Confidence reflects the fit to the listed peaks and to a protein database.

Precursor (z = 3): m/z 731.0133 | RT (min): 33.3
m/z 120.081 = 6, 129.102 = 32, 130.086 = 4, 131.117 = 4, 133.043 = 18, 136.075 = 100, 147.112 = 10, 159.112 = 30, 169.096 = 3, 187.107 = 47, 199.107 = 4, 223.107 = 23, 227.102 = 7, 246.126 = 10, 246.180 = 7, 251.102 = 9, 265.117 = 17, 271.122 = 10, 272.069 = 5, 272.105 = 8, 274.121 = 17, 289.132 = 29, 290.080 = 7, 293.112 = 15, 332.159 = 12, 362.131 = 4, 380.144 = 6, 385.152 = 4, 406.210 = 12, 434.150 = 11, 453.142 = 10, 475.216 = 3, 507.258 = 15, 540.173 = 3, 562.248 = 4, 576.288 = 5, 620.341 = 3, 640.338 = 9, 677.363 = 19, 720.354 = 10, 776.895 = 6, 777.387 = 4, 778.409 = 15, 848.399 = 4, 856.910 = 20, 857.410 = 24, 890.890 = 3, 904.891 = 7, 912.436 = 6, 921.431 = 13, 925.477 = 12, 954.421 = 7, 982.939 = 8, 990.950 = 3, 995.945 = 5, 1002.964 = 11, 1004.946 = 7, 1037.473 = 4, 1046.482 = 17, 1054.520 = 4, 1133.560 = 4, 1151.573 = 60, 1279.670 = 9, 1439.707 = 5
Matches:
1. VSYEC(+57.02)LC(+57.02)KPEFTGLTC(+57.02)VK, probability 99%
Precursor mass error: +1.0 ppm; Explained intensity: 90%; Protein: Protein delta homolog 1 (DLK1, P80370); Location: 229-246; Species: Homo sapiens; Precursor neutral mass: 2190.018 Da; Stretches of unproven order: none
Fragment annotation:
  147.112 y(1)
  246.180 y(2)
  406.210 y(3)
  507.258 y(4)
  620.341 y(5)
  677.363 y(6)
  778.409 y(7)
  925.477 y(8)
  1054.520 y(9)
  1151.573 y(10)
  576.288 y(10)^2
  1279.670 y(11)
  640.338 y(11)^2
  1439.707 y(12)
  720.354 y(12)^2
  776.895 y(13)^2
  856.910 y(14)^2
  921.431 y(15)^2
  1002.964 y(16)^2
  1046.482 y(17)^2
  187.107 b(2)
  129.102 y(1)-H2O
  130.086 y(1)-NH3
  1133.560 y(10)-H2O
  848.399 y(14)-NH3^2
  1037.473 y(17)-H2O^2
  169.096 b(2)-H2O
  332.159 b(3)-H2O
  159.112 a(2)
  199.107 int. PE-CO
  223.107 int. SY-CO
  227.102 int. PE
  246.126 int. C(+57.02)L-CO
  251.102 int. SY
  265.117 int. YE-CO
  272.069 int. EC(+57.02)-H2O
  274.121 int. C(+57.02)L
  289.132 int. C(+57.02)K
  290.080 int. EC(+57.02)
  293.112 int. YE
  362.131 int. SYE-H2O
  380.144 int. SYE
  434.150 int. C(+57.02)LC(+57.02)
  453.142 int. YEC(+57.02)
  475.216 int. PEFT
  540.173 int. SYEC(+57.02)
  562.248 int. C(+57.02)LC(+57.02)K
  120.081 imm(F)
  133.043 imm(C(cam))
  136.075 imm(Y)
  857.410 y(14)^2 isotope

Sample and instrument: The sample analysed here came from Homo sapiens. Conditions of this sample: material: urine; clinical group: healthy; extract: protein fraction (ultrafiltration retentate, digested); fraction: fraction 6; method: LC-MS/MS, Q Exactive. MS/MS fragmentation: HCD.